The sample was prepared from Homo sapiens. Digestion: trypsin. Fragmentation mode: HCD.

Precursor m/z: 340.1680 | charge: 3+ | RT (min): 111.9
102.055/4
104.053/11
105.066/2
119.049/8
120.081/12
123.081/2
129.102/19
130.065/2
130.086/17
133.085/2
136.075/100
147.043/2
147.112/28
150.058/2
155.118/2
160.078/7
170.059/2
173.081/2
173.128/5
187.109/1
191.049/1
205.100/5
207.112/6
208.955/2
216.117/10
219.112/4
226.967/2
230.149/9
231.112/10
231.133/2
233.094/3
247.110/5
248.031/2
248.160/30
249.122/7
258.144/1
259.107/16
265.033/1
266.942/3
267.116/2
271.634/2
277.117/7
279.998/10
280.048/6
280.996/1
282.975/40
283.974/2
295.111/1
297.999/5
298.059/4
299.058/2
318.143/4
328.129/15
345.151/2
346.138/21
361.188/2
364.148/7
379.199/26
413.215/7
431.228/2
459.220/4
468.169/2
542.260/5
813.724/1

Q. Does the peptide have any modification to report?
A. No modification to report.

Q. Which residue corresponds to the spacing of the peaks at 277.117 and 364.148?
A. The residue mass of serine (S) is 87.032, which matches the gap of 87.031.

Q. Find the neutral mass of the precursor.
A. 1017.482 Da, the result of (m/z minus 1.00728) times 3.

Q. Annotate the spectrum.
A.
102.055,a1
104.053,imm. M
120.081,imm. F
129.102,y1-18
130.086,y1-17
136.075,imm. Y
147.112,y1
205.100,int. MT-28
230.149,y2-18
231.133,y2-17
233.094,int. MT
248.160,y2
249.122,a2
259.107,b2-18
267.116,int. YM-28
271.634,y4^2+
277.117,b2
295.111,int. YM
346.138,b3-18
361.188,y3-18
364.148,b3
379.199,y3
459.220,b4-18
542.260,y4

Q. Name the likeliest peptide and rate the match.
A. EFSIYMTK
Chance of being right: 0.99